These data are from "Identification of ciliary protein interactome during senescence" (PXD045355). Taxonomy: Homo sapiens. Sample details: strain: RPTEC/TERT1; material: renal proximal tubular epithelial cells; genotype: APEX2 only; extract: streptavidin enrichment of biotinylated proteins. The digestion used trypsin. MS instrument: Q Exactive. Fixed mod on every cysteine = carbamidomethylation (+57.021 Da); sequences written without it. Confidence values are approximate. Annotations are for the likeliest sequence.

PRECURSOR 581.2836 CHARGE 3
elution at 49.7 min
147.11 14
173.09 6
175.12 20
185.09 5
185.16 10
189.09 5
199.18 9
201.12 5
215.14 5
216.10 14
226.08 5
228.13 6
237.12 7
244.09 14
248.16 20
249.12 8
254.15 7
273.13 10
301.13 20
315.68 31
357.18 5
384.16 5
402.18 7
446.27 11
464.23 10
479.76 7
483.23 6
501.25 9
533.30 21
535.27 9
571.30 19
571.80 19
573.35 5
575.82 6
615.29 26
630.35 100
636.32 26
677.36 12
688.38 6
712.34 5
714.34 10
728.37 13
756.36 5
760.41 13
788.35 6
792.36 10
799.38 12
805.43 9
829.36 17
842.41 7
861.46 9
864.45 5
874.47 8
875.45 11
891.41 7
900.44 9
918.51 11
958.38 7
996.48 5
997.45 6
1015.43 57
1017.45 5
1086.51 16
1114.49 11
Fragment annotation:
* 636.32 = y6+
* 615.29 = b5+
* 301.13 = b2+
* 248.16 = y2+
* 147.11 = y1+
* 728.37 = b6+
* 799.38 = y7+
* 273.13 = a2+
* 464.23 = y4+
* 900.44 = y8+
* 501.25 = b4+
* 535.27 = y5+
* 402.18 = b3+
* 842.41 = b7+
* 173.09 = y3-H2O++
* 997.45 = y9-NH3+
* 483.23 = b4-H2O+
* 384.16 = b3-H2O+
Best candidate: HYTVNLNTYTATDTK (99%)
Modifications: none | Monoisotopic mass: 1740.8319 Da | Share of listed intensity explained: 27% | Bond coverage: 12 of 14 | Source protein: Protein mono-ADP-ribosyltransferase PARP14 (PARP14, Q460N5) | Protein positions: 1575-1589 | Taxon: Homo sapiens | Observed mass: 1740.829 Da | Residues the ladder does not order: H1-Y2, T12-D13